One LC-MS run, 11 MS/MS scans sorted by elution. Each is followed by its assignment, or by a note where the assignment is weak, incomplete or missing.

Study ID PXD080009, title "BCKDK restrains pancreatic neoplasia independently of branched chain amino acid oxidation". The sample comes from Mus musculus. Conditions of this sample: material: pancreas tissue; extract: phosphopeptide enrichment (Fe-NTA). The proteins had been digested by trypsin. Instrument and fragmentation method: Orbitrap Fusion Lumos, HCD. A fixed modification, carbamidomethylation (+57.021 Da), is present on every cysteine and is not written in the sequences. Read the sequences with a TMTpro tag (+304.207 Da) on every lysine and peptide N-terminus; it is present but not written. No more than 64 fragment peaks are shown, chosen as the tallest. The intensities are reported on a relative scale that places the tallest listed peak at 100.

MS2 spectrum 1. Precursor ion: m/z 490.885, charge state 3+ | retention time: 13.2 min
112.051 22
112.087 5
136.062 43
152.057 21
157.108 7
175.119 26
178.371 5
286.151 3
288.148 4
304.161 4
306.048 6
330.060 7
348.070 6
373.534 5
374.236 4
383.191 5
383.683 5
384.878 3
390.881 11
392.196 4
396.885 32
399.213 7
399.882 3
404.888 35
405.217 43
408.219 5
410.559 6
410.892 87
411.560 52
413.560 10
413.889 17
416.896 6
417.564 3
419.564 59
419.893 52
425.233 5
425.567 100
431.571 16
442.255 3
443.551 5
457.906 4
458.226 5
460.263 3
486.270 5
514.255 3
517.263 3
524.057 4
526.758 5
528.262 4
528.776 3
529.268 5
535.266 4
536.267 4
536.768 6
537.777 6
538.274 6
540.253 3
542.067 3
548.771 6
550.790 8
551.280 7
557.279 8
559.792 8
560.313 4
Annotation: 175.119: y1 | 557.279: y4-H2O | 157.108: y1-H2O | 458.226: parent-H3PO4^3+ | 112.087: immonium R-NH3 | 288.148: y4^2+ | 304.161: y2 | 535.266: b6-H3PO4^2+ | 460.263: y3 | 442.255: y3-H2O | 286.151: y2-H2O
Candidates:
- S[Phospho]TS[Phospho]RDRER, tentative, 40%
- S[Phospho]T[Phospho]SRDRER, tentative, 40%
- ST[Phospho]S[Phospho]RDRER, speculative, 10%
The site of the modification is ambiguous.

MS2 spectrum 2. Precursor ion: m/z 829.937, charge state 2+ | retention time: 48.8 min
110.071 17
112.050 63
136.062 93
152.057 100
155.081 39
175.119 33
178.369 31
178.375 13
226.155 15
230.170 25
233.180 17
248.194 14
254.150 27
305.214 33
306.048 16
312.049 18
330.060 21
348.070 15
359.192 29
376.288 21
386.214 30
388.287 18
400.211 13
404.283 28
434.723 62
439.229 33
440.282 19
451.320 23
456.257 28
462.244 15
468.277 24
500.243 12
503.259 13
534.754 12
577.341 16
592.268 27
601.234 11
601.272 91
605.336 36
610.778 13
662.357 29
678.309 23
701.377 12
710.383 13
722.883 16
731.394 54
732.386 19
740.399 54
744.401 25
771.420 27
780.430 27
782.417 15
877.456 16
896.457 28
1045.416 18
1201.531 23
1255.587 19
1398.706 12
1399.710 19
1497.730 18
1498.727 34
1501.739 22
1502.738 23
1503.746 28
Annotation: 175.119: y1 | 305.214: intact tag | 439.229: y4-NH3 | 896.457: y8 | 404.283: b1 | 456.257: y4 | 376.288: a1 | 1255.587: y11 | 877.456: b5 | 782.417: y7
Candidates:
- VTEENPTQPPSR, good, 90%

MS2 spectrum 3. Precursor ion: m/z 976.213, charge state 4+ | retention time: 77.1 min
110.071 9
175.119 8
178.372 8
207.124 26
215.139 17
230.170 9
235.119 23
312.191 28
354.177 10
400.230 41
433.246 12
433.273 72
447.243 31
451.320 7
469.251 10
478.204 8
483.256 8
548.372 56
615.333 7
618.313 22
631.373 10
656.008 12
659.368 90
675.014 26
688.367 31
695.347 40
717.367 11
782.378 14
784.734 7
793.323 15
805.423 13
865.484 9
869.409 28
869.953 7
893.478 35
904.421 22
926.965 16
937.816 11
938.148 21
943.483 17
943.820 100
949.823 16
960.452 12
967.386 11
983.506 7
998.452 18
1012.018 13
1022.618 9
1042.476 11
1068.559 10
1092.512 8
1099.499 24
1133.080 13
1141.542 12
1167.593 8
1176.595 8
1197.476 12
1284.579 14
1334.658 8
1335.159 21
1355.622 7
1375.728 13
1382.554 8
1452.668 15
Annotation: 659.368: b3 | 433.273: b1 | 400.230: y3 | 695.347: y6-H3PO4 | 893.478: b5 | 447.243: b5^2+ | 688.367: b10^2+ | 869.409: y8-H3PO4 | 675.014: b16^3+ | 207.124: internal PH-CO | 1099.499: y10-H3PO4 | 235.119: internal PH | 618.313: b14^3+ | 998.452: y9-H3PO4 | 926.965: b14^2+ | 793.323: y6 | 1452.668: y14-H3PO4 | 782.378: y7-H3PO4 | 1284.579: y12-H3PO4 | 805.423: b12^2+ | 1133.080: b18^2+ | 1375.728: b10 | 1012.018: b16^2+ | 1197.476: y10 | 656.008: b15^3+ | 967.386: y8 | 354.177: internal PAGQ | 631.373: a3 | 1068.559: b17^2+ | 469.251: y4-H3PO4 | 110.071: immonium H | 865.484: a5 | 1167.593: b19-H2O^2+ | 478.204: internal PHQD | 175.119: y1 | 483.256: internal PGSLQ | 1382.554: y12 | 1176.595: b19^2+ | 784.734: b19^3+ | 983.506: b15^2+ | 615.333: b9-H2O^2+ | 1355.622: y13-H3PO4
Candidates:
- QPEPHPGSLQPHQDLGLESPAGQTESSPES[Phospho]PQR, firm, 99%

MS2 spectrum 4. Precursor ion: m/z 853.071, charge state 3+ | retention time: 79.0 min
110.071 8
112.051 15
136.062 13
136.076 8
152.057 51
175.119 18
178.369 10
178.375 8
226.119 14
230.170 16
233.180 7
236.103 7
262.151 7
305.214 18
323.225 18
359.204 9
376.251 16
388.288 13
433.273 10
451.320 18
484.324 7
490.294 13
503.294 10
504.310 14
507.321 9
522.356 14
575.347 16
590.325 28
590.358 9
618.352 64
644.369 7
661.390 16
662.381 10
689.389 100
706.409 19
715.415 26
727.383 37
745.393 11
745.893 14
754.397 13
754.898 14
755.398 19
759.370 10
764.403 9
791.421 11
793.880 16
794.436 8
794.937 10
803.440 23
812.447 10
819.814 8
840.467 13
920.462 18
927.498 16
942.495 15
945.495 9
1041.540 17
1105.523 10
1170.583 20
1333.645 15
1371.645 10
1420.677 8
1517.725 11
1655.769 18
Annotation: 689.389: b5 | 618.352: b4 | 727.383: y6 | 590.325: y5 | 1170.583: y10 | 175.119: y1 | 305.214: intact tag | 1041.540: y9 | 376.251: b1 | 661.390: a5 | 927.498: y8 | 793.880: y14-H3PO4^2+ | 942.495: b8-H3PO4 | 1333.645: y11 | 490.294: b3 | 840.467: y7 | 1517.725: y13 | 433.273: b2 | 503.294: y4 | 759.370: y13^2+ | 590.358: a4 | 110.071: immonium H | 136.076: immonium Y | 1420.677: y12 | 262.151: y2
Candidates:
- AGGQAPSS[Phospho]PSYENSLHSLQSR, good, 95%

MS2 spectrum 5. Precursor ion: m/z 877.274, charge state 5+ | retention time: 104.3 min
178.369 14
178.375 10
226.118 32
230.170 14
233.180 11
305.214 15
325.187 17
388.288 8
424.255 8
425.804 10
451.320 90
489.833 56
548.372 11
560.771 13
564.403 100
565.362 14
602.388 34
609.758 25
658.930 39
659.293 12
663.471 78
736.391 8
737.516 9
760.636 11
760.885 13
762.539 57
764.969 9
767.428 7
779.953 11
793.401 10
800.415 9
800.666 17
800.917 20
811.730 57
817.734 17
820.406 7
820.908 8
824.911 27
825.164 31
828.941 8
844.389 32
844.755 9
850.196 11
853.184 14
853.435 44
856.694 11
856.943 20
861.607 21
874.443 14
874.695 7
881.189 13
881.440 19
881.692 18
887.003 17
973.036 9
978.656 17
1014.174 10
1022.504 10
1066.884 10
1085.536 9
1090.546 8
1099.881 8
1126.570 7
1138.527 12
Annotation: 564.403: y2 | 451.320: y1 | 663.471: y3 | 762.539: y4 | 489.833: b3^2+ | 658.930: b6^2+ | 602.388: b5^2+ | 226.118: internal QP | 861.607: y5 | 325.187: internal PQV | 887.003: b10^2+ | 978.656: b3 | 305.214: intact tag | 425.804: b2^2+ | 764.969: b8^2+ | 737.516: b1 | 424.255: internal PQVV
Candidates:
- KIQPQLPDEDGNHS[Phospho]DKEDEQPQVVVLK, good, 90%

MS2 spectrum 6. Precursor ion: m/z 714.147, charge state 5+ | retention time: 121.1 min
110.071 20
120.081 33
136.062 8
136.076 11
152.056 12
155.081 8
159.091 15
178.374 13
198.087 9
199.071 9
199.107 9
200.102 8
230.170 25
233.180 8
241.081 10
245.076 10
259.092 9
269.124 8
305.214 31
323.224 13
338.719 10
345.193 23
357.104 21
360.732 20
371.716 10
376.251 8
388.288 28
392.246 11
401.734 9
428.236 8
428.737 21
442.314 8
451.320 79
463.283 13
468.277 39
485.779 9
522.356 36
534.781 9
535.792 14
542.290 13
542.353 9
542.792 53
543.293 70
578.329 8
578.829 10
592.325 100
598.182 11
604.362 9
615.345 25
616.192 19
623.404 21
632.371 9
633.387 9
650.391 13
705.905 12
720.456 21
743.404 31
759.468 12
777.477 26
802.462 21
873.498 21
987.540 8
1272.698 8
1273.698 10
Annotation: 592.325: b3 | 451.320: y1 | 522.356: y2 | 305.214: intact tag | 777.477: y5 | 873.498: b6 | 720.456: y4 | 802.462: b5 | 623.404: y3 | 360.732: y4^2+ | 463.283: b2 | 759.468: y5-H2O | 392.246: b1 | 987.540: b7
Candidates:
- SAEPLANT[Phospho]VLAS[Phospho]ETEEEGNAQALGPTAK, fair, 65%
- SAEPLANT[Phospho]VLASET[Phospho]EEEGNAQALGPTAK, speculative, 25%
The site of the modification is ambiguous.

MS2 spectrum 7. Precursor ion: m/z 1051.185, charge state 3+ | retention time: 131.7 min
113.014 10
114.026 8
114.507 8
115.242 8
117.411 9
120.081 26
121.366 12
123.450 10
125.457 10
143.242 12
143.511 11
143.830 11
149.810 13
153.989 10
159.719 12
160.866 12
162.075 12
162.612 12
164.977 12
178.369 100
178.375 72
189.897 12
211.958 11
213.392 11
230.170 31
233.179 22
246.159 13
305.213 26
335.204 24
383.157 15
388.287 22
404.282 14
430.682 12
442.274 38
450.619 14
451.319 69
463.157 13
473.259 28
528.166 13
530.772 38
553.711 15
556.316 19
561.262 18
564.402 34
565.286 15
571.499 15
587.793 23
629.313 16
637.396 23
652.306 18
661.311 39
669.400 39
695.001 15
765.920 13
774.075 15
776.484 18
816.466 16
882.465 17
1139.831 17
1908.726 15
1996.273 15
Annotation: 451.319: y1 | 661.311: b8^2+ | 669.400: b3 | 530.772: b6^2+ | 442.274: b1 | 564.402: y2 | 473.259: b5^2+ | 120.081: immonium F | 305.213: intact tag | 335.204: b3^2+ | 587.793: b7^2+ | 556.316: b2 | 652.306: b8-H2O^2+ | 816.466: b4
Candidates:
- HNLFEDNM[Oxidation]ALPSESVS[Phospho]SLTDLK, speculative, 25%
- HNLFEDNM[Oxidation]ALPSESVSS[Phospho]LTDLK, speculative, 20%
- HNLFEDNM[Oxidation]ALPSES[Phospho]VSSLTDLK, speculative, 15%
- HNLFEDNM[Oxidation]ALPSESVSSLT[Phospho]DLK, speculative, 15%
The site of the modification is ambiguous.

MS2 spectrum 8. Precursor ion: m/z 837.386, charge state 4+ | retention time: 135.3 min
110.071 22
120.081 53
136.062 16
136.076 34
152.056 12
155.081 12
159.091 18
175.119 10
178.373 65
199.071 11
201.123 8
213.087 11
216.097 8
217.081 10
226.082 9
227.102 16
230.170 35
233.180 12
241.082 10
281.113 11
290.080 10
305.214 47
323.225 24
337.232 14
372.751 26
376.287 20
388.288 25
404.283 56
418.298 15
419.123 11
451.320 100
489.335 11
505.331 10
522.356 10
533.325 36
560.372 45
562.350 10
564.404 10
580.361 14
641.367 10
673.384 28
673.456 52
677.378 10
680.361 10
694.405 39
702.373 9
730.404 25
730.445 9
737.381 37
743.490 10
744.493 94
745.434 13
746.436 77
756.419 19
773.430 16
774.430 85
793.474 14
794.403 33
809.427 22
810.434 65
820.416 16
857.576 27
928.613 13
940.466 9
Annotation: 451.320: y1 | 744.493: b5 | 673.456: b4 | 305.214: intact tag | 560.372: b3 | 694.405: y3 | 857.576: b6 | 418.298: b1 | 580.361: y2 | 793.474: y4 | 928.613: b7 | 489.335: b2 | 419.123: internal EEC | 677.378: y3-NH3 | 562.350: y2-H2O
Candidates:
- LAALALASSENSS[Phospho]T[Phospho]PEECEEVNEK, speculative, 20%
- LAALALASSENS[Phospho]ST[Phospho]PEECEEVNEK, speculative, 15%
- LAALALAS[Phospho]SENSST[Phospho]PEECEEVNEK, speculative, 10%
- LAALALAS[Phospho]S[Phospho]ENSSTPEECEEVNEK, speculative, 10%
The site of the modification is ambiguous.

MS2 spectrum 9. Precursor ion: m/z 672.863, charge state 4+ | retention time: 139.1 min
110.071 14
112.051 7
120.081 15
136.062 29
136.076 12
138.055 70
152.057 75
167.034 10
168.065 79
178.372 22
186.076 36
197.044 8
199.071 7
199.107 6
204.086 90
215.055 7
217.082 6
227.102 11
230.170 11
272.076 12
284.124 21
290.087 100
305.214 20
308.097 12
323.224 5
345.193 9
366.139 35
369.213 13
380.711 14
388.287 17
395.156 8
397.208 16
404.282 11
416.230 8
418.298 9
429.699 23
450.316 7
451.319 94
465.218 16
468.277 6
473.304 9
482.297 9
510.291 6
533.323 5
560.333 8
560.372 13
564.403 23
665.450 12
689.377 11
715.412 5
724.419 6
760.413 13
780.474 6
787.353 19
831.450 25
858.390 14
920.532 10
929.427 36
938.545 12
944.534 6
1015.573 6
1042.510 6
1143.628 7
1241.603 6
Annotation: 451.319: y1 | 929.427: b6 | 831.450: b6-H3PO4 | 564.403: y2 | 284.124: internal PEG | 305.214: intact tag | 787.353: b4 | 397.208: internal PEGL | 858.390: b5 | 760.413: b5-H3PO4 | 938.545: y6 | 665.450: y3 | 689.377: b4-H3PO4 | 920.532: y6-H2O | 473.304: b2-H2O | 560.333: b3-H3PO4 | 1143.628: b9-H3PO4 | 944.534: b7-H3PO4 | 1042.510: b7 | 510.291: internal PEGLL | 1241.603: b9 | 780.474: y4 | 1015.573: b8-H3PO4 | 724.419: y11^2+ | 715.412: y11-H2O^2+
Candidates:
- SVS[Phospho]EAALAQPEGLLGTDTLK, fair, 65%
- S[Phospho]VSEAALAQPEGLLGTDTLK, speculative, 35%
The site of the modification is ambiguous.

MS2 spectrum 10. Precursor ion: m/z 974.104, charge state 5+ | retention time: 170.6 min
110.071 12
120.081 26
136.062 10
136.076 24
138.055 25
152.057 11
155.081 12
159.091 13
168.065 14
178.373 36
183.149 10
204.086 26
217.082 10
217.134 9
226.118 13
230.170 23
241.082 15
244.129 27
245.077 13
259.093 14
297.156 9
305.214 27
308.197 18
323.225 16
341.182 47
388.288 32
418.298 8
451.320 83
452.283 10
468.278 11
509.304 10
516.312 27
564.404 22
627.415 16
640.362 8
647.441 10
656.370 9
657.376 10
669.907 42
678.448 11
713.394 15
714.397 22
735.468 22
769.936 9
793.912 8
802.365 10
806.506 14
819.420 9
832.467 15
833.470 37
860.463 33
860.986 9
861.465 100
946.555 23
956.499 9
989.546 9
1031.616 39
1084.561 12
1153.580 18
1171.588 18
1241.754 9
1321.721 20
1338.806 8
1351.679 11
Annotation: 451.320: y1 | 669.907: y11^2+ | 1031.616: y8 | 305.214: intact tag | 516.312: y8^2+ | 120.081: immonium F | 564.404: y2 | 735.468: y4 | 1171.588: b8 | 1153.580: b8-H2O | 308.197: internal PPL | 627.415: internal PPK | 806.506: y5 | 226.118: internal PGA | 1084.561: b7 | 1351.679: b10-H3PO4 | 678.448: y3 | 452.283: b1 | 989.546: b13-H3PO4^2+ | 956.499: b6 | 297.156: internal PGAA | 1241.754: y10 | 640.362: b3 | 1338.806: y11
Candidates:
- FTSSQTQSPT[Phospho]PPKPPS[Phospho]PSFELGLSNFPPLPGAAGNLK, tentative, 50%
- FTSSQTQSPT[Phospho]PPKPPSPS[Phospho]FELGLSNFPPLPGAAGNLK, speculative, 10%
- FTSSQTQSPT[Phospho]PPKPPSPSFELGLS[Phospho]NFPPLPGAAGNLK, speculative, 10%
- FTSSQTQS[Phospho]PTPPKPPS[Phospho]PSFELGLSNFPPLPGAAGNLK, speculative, 10%
The site of the modification is ambiguous.

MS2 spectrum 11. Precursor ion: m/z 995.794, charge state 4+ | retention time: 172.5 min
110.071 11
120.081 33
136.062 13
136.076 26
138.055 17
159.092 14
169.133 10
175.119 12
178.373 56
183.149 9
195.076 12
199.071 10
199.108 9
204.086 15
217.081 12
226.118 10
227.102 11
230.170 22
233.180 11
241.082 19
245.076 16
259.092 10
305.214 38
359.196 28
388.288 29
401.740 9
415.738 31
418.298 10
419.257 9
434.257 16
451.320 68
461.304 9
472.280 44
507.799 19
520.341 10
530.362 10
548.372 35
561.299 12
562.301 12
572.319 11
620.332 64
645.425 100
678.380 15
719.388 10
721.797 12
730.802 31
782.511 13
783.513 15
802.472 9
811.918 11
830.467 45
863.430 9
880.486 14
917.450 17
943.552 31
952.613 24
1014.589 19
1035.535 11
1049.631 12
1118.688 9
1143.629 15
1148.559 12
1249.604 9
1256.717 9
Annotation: 645.425: y3 | 451.320: y1 | 620.332: b3 | 830.467: b5 | 305.214: intact tag | 548.372: y2 | 943.552: b6 | 952.613: y6 | 1014.589: b7 | 1143.629: b8 | 530.362: y2-H2O | 1256.717: b9 | 1118.688: y8-H3PO4 | 419.257: b1 | 802.472: a5
Candidates:
- NSNPIIAELSQAMNSGTVLSKPS[Phospho]PPLPPK, fair, 65%
- NSNPIIAELS[Phospho]QAMNSGTVLSKPSPPLPPK, speculative, 10%
- NSNPIIAELSQAMNS[Phospho]GTVLSKPSPPLPPK, speculative, 5%
The site of the modification is ambiguous.